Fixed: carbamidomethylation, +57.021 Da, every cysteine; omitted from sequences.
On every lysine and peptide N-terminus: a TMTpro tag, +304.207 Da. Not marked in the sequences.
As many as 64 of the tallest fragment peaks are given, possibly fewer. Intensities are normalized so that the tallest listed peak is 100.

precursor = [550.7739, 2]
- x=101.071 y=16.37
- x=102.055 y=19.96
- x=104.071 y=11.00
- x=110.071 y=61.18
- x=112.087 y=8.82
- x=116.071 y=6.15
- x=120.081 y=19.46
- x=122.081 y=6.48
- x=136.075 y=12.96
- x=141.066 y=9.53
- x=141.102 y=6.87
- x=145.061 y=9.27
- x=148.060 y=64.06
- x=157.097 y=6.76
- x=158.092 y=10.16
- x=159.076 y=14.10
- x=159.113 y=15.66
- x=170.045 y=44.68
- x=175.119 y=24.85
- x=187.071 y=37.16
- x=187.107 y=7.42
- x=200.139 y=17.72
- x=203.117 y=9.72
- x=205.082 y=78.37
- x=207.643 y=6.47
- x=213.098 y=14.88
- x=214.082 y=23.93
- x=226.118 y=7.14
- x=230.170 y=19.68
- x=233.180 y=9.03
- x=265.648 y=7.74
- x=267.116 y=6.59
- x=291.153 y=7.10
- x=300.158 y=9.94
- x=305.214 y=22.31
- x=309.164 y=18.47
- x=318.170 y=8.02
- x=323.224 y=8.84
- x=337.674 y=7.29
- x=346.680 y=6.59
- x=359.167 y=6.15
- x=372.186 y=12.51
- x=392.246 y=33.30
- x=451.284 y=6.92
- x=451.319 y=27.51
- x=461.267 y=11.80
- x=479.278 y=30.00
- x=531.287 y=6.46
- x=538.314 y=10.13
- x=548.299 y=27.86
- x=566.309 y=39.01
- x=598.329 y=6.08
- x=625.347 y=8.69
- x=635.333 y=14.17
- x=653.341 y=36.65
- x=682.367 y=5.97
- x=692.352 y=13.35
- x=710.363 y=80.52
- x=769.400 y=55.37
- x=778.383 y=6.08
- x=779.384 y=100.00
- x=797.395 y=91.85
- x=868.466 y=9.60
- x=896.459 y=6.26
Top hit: SSSSGSVGE
Match confidence: 0.99
Not ruled out: none found
Modified residues: only the fixed ones
Elemental formula: C37[13C]7H74N10[15N]2O20
Calculated mass: 1099.5318 Da
Error: +1.3 ppm
From protein: Keratin, type I cytoskeletal 10 (KRT10, P13645)
Location: 568-576
Identified fragments:
779.384: b6-H2O
797.395: b6
710.363: b5
205.082: y2
148.060: y1
769.400: a6
566.309: b3
187.071: y2-H2O
653.341: b4
392.246: b1
479.278: b2
548.299: b3-H2O
305.214: cleaved tag
102.055: imm E
159.113: SV-CO internal
635.333: b4-H2O
692.352: b5-H2O
461.267: b2-H2O
538.314: a3
868.466: a7
145.061: SG internal
625.347: a4
187.107: SV internal
451.284: a2
157.097: VG internal
896.459: b7
682.367: a5

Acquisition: Organism(s): Homo sapiens. The sample: strain: PC3; fraction: 17. Enzyme: trypsin. Instrument: Q Exactive, HCD.